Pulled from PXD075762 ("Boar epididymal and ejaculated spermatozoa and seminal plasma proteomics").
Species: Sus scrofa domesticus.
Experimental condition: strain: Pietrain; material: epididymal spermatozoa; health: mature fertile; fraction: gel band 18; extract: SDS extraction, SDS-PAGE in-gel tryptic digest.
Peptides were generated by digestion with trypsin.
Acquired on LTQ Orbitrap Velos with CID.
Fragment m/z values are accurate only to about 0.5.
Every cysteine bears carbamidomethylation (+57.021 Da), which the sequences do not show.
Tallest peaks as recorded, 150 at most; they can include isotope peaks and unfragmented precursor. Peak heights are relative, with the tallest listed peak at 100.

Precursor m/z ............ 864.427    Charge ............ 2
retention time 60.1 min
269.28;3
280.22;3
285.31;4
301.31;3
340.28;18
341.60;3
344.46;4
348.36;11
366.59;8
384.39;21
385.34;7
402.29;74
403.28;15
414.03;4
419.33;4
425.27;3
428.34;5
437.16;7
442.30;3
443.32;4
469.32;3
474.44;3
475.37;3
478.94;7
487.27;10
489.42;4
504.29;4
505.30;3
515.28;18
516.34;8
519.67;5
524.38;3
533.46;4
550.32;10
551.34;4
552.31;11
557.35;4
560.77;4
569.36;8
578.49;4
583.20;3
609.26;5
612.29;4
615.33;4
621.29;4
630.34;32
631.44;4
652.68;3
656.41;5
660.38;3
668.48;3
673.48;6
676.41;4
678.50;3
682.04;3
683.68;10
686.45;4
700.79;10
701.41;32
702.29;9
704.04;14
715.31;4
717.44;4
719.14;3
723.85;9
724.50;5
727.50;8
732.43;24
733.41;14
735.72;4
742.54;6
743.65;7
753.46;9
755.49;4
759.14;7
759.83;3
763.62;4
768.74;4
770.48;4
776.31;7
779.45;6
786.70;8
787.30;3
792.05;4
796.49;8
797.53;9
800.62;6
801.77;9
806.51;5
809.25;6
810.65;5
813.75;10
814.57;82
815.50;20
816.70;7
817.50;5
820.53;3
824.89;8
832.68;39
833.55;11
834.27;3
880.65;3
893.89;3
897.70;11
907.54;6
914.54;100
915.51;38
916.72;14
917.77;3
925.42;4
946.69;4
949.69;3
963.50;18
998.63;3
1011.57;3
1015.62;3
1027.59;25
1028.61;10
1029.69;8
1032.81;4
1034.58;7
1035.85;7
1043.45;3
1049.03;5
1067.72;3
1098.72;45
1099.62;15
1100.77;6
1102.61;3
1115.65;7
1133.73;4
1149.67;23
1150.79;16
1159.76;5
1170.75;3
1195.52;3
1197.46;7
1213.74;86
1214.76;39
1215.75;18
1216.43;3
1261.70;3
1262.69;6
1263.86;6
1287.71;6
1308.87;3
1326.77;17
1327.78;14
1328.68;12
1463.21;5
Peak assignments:
569.36	y4
817.50	y6 +TF
914.54	y7 +P
1027.59	y8 +I
1098.72	y9 +A
1213.74	y10 +N[Deamidated]
1326.77	y11 +I
732.43	y12²⁺ +H
402.29	b3 +TYH
515.28	b4 +I
630.34	b5 +N[Deamidated]
701.41	b6 +A
814.57	b7 +I
1159.76	b10 +PTF
1287.71	b11 +Q
552.31	y4-NH3
384.39	b3-H2O
612.29	b5-H2O
796.49	b7-H2O
797.53	b7-NH3
487.27	a4
673.48	a6
385.34	b3-H2O 13C
403.28	b3 13C
516.34	b4 13C
631.44	b5 13C
702.29	b6 13C
815.50	b7 13C
915.51	y7 13C
1028.61	y8 13C
1099.62	y9 13C
1214.76	y10 13C
1327.78	y11 13C
Likeliest peptide: TYHIN[Deamidated]AIPTFQM[Oxidation]FK
Conf.: 0.99
Mods: deamidation on N5 and oxidation on M12 | Formula: C81H118N18O22S | Calculated monoisotopic mass: 1726.8389 Da | Explained intensity: 53% | Bond coverage: 9 of 13 | Protein's organism: Sus scrofa | Precursor neutral mass: 1726.839 Da | Residues the ladder does not order: T1-Y2, T9-F10, M12-K14